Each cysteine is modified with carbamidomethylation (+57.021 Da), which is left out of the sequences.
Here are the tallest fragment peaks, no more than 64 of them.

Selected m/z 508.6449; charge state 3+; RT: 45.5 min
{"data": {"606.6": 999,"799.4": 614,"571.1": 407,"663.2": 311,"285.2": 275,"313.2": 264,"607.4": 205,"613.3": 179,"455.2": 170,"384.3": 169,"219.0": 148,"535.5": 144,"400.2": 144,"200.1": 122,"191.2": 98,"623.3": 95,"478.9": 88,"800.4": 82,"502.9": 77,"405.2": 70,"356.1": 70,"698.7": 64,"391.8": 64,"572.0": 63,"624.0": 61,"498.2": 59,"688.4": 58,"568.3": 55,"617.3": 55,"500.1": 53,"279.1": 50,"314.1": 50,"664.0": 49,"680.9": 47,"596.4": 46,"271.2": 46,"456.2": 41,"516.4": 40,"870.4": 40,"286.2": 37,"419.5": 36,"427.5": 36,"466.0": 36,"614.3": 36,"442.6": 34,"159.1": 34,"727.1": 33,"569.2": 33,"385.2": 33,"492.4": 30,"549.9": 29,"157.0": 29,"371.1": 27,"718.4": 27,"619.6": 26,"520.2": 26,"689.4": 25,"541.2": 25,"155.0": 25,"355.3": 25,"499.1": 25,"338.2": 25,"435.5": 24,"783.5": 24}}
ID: AGAIAALSPVVGEIKK - 0.99
Elemental formula: C69H122N18O20
Calculated mass: 1522.9083 Da
Mass error: +3.0 ppm
Matched intensity: 44%
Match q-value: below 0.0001
Species: Cutibacterium granulosum
Observed mass: 1522.913 Da
Residues whose order the peaks leave open: A1-A3, S8-K16
Assigned peaks:
b3+: 200.1
b4+: 313.2
b5+: 384.3
b5+ M+1: 385.2
b6+: 455.2
b6+ M+1: 456.2
y9++: 478.9
y10++: 535.5
b7+: 568.3
y11++: 571.1
y12++: 606.6
y13++: 663.2

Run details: The sample was taken from Cutibacterium granulosum DSM 20700. The digestion used trypsin. The measurements used Orbitrap Fusion Lumos as the mass spectrometer and CID for fragmentation. Fragment m/z values are accurate only to about 0.5.